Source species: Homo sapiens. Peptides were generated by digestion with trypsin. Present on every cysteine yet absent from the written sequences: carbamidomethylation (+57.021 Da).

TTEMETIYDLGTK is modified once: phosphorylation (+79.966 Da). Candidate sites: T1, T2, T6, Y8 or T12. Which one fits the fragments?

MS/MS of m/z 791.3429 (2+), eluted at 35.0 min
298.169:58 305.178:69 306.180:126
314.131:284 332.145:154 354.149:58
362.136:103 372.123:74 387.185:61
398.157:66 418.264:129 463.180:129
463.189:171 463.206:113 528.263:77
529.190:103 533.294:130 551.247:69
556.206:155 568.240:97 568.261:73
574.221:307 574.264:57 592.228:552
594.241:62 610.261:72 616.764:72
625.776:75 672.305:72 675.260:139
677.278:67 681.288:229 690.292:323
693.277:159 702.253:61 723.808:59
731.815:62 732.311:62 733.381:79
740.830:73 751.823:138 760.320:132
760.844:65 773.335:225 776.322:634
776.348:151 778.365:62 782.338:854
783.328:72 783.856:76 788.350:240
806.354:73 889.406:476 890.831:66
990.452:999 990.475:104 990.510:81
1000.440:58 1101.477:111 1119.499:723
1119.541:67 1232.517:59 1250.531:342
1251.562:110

Ion evidence (b6+ at 693.277, y6+ at 776.322 and y7+ at 889.406) fits Y8, not T6. The ion evidence from y3+ at 305.178, y4+ at 418.264 and y5+ at 533.294 matches a modified Y8 and not a modification on T12. y6+ at 776.322, y8+ at 990.452 and y9+ at 1119.499 can be explained by Y8 but not by T2. Y8 is the modified position, so the peptide reads TTEMETIY(ph)DLGTK.

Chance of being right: 99%
Explained peaks: y3+ 305.18; b3-H2O+ 314.13; b3+ 332.15; int TEM 362.14; int DLGT 387.19; y4+ 418.26; b4+ 463.19; y5+ 533.29; y9-H2O++ 551.25; b5-H2O+ 574.22; b5+ 592.23; y10-H2O++ 616.76; y10++ 625.78; b6-H2O+ 675.26; y11-H2O++ 681.29; y11++ 690.29; b6+ 693.28; y12-H2O++ 731.82; y12-NH3++ 732.31; y12++ 740.83; y6+ 776.32; a7+ 778.37; p-H2O++ 782.34; b7-H2O+ 788.35; b7+ 806.35; y7+ 889.41; y8+ 990.45; y9-H2O+ 1101.48; y9+ 1119.50; y10-H2O+ 1232.52; y10+ 1250.53